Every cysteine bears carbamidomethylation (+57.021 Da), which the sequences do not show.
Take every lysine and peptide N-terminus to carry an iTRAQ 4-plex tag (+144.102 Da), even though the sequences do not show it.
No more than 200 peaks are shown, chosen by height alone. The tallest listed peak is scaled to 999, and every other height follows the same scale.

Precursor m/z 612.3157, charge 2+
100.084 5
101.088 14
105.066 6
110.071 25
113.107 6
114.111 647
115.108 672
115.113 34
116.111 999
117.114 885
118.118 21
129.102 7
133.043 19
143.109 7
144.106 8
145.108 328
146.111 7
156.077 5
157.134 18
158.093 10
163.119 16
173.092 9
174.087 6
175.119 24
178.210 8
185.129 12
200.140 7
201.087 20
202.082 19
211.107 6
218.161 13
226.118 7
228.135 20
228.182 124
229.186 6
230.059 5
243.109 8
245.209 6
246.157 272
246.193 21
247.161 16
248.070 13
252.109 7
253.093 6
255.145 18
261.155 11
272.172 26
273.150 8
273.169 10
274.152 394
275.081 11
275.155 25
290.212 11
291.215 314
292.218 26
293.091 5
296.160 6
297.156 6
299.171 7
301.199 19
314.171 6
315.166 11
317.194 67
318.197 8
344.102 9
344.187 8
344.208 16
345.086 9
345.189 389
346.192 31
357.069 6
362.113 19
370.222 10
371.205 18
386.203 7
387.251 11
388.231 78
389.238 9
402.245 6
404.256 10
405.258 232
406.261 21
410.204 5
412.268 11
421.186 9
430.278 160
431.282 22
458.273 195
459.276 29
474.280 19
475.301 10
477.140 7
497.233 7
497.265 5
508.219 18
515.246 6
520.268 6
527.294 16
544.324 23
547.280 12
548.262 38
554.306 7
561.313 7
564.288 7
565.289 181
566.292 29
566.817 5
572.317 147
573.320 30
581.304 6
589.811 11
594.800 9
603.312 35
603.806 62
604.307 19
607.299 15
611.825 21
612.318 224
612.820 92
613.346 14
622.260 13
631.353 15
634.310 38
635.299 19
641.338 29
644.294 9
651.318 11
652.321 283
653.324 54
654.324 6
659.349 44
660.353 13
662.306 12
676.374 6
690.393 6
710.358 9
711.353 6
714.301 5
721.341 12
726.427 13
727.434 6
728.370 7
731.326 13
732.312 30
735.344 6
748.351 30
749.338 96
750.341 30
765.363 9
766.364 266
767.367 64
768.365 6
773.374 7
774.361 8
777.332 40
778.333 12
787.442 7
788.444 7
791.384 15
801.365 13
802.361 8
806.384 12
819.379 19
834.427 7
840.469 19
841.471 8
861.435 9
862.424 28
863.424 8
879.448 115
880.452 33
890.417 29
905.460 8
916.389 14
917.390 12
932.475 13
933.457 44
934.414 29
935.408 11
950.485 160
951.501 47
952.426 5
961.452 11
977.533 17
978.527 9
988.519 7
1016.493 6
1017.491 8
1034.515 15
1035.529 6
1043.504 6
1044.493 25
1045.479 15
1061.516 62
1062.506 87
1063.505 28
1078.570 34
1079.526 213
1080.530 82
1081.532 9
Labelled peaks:
m/z 291.215: y1+
m/z 405.258: y2+
m/z 565.289: y3+
m/z 652.321: y4+
m/z 766.364: y5+
m/z 879.448: y6+
m/z 950.485: y7+
m/z 274.152: b1+
m/z 345.189: b2+
m/z 458.273: b3+
m/z 572.317: b4+
m/z 659.349: b5+
m/z 819.379: b6+
m/z 388.231: y2-NH3+
m/z 547.280: y3-H2O+
m/z 548.262: y3-NH3+
m/z 634.310: y4-H2O+
m/z 635.299: y4-NH3+
m/z 748.351: y5-H2O+
m/z 749.338: y5-NH3+
m/z 861.435: y6-H2O+
m/z 862.424: y6-NH3+
m/z 932.475: y7-H2O+
m/z 933.457: y7-NH3+
m/z 554.306: b4-H2O+
m/z 641.338: b5-H2O+
m/z 801.365: b6-H2O+
m/z 916.389: b7-NH3+
m/z 246.157: a1+
m/z 317.194: a2+
m/z 430.278: a3+
m/z 544.324: a4+
m/z 631.353: a5+
m/z 791.384: a6+
m/z 603.312: precursor-H2O++
m/z 603.806: precursor-NH3++
m/z 612.318: precursor++
m/z 157.134: int(AL-CO)
m/z 174.087: int(NS-CO)
m/z 185.129: int(AL)
m/z 200.140: int(LN-CO)
m/z 202.082: int(NS)
m/z 228.135: int(LN)
m/z 230.059: int(SC-H2O)
m/z 248.070: int(SC)
m/z 275.081: int(CN)
m/z 297.156: int(LNS-H2O)
m/z 299.171: int(ALN)
m/z 315.166: int(LNS)
m/z 344.102: int(NSC-H2O)
m/z 362.113: int(NSC)
m/z 386.203: int(ALNS)
m/z 133.043: imm(C(cam))
m/z 145.108: cleaved tag
m/z 114.111: reporter ion
m/z 115.108: reporter ion
m/z 115.113: reporter ion
m/z 116.111: reporter ion
m/z 117.114: reporter ion
m/z 118.118: reporter ion isotope
m/z 146.111: cleaved tag isotope
m/z 247.161: a1+ isotope
m/z 275.155: b1+ isotope
m/z 292.218: y1+ isotope
m/z 318.197: a2+ isotope
m/z 346.192: b2+ isotope
m/z 389.238: y2-NH3+ isotope
m/z 406.261: y2+ isotope
m/z 431.282: a3+ isotope
m/z 459.276: b3+ isotope
m/z 566.292: y3+ isotope
m/z 573.320: b4+ isotope
m/z 604.307: precursor-NH3++ isotope
m/z 612.820: precursor++ isotope
m/z 653.324: y4+ isotope
m/z 654.324: y4+ 2nd isotope
m/z 660.353: b5+ isotope
m/z 750.341: y5-NH3+ isotope
m/z 767.367: y5+ isotope
m/z 768.365: y5+ 2nd isotope
m/z 802.361: b6-H2O+ isotope
m/z 863.424: y6-NH3+ isotope
m/z 880.452: y6+ isotope
m/z 917.390: b7-NH3+ isotope
Call: EALNSCNK, secure
Molecular formula: C44[13C]6H86N14[15N]2O17S
Precursor error: -4.2 ppm
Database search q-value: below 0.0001
From protein: Nucleolin (Ncl, P09405)
Order not fixed by the main ion series: none

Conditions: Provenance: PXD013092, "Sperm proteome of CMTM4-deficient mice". In terms of species, the sample is from Mus musculus. Sample details: material: sperm; itraq mix: Cmtm4 knockout and wild type. Proteolysis: trypsin. The instrument in this experiment was Q Exactive.